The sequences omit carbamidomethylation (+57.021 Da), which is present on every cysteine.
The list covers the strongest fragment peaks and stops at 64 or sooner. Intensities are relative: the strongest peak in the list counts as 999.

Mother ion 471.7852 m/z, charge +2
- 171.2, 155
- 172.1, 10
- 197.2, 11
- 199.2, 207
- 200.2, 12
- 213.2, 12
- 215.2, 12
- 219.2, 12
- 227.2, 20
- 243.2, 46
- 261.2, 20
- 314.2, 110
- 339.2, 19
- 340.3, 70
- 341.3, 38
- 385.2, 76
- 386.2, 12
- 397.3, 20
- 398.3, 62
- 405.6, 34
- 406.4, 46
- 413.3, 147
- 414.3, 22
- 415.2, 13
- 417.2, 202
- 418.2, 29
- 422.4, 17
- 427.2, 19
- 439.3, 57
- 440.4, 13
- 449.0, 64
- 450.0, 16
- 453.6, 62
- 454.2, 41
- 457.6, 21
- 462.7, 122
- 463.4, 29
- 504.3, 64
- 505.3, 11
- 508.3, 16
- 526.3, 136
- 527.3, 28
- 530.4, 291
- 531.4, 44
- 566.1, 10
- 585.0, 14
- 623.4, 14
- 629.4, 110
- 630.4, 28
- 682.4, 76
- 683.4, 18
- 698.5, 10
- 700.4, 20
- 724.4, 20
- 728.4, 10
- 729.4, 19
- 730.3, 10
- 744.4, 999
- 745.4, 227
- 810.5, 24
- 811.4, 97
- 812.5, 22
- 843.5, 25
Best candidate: VVDVIREL
Estimated probability: 99%
Close rivals: n/a
Molecular formula: C42H75N11O13
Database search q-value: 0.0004
Source protein: Prolactin-inducible protein (PIP, P12273)
Precursor neutral mass: 941.556 Da
Order not fixed by the main ion series: none
Fragment assignments:
- 171.2, 155 [a2+]
- 172.1, 10 [unassigned]
- 197.2, 11 [unassigned]
- 199.2, 207 [b2+]
- 200.2, 12 [unassigned]
- 213.2, 12 [unassigned]
- 215.2, 12 [unassigned]
- 219.2, 12 [unassigned]
- 227.2, 20 [unassigned]
- 243.2, 46 [y2-H2O+]
- 261.2, 20 [unassigned]
- 314.2, 110 [b3+]
- 339.2, 19 [unassigned]
- 340.3, 70 [unassigned]
- 341.3, 38 [unassigned]
- 385.2, 76 [a4+]
- 386.2, 12 [unassigned]
- 397.3, 20 [unassigned]
- 398.3, 62 [unassigned]
- 405.6, 34 [unassigned]
- 406.4, 46 [unassigned]
- 413.3, 147 [b4+]
- 414.3, 22 [b4+ iso1]
- 415.2, 13 [unassigned]
- 417.2, 202 [y3+]
- 418.2, 29 [y3+ iso1]
- 422.4, 17 [unassigned]
- 427.2, 19 [unassigned]
- 439.3, 57 [unassigned]
- 440.4, 13 [unassigned]
- 449.0, 64 [unassigned]
- 450.0, 16 [unassigned]
- 453.6, 62 [unassigned]
- 454.2, 41 [unassigned]
- 457.6, 21 [unassigned]
- 462.7, 122 [precursor-H2O++]
- 463.4, 29 [unassigned]
- 504.3, 64 [unassigned]
- 505.3, 11 [unassigned]
- 508.3, 16 [unassigned]
- 526.3, 136 [b5+]
- 527.3, 28 [b5+ iso1]
- 530.4, 291 [y4+]
- 531.4, 44 [y4+ iso1]
- 566.1, 10 [unassigned]
- 585.0, 14 [unassigned]
- 623.4, 14 [unassigned]
- 629.4, 110 [y5+]
- 630.4, 28 [y5+ iso1]
- 682.4, 76 [b6+]
- 683.4, 18 [b6+ iso1]
- 698.5, 10 [unassigned]
- 700.4, 20 [unassigned]
- 724.4, 20 [unassigned]
- 728.4, 10 [unassigned]
- 729.4, 19 [unassigned]
- 730.3, 10 [unassigned]
- 744.4, 999 [y6+]
- 745.4, 227 [y6+ iso1]
- 810.5, 24 [unassigned]
- 811.4, 97 [b7+]
- 812.5, 22 [b7+ iso1]
- 843.5, 25 [y7+]

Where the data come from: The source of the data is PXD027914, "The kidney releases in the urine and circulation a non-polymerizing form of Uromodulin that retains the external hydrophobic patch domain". Sampled organism(s): Homo sapiens. Sample conditions: method: Orbitrap Fusion Lumos, chymotrypsin digest, CID. Proteolysis: chymotrypsin. Fragmentation technique: CID. Low-resolution MS/MS; allow 0.5 m/z on fragment masses.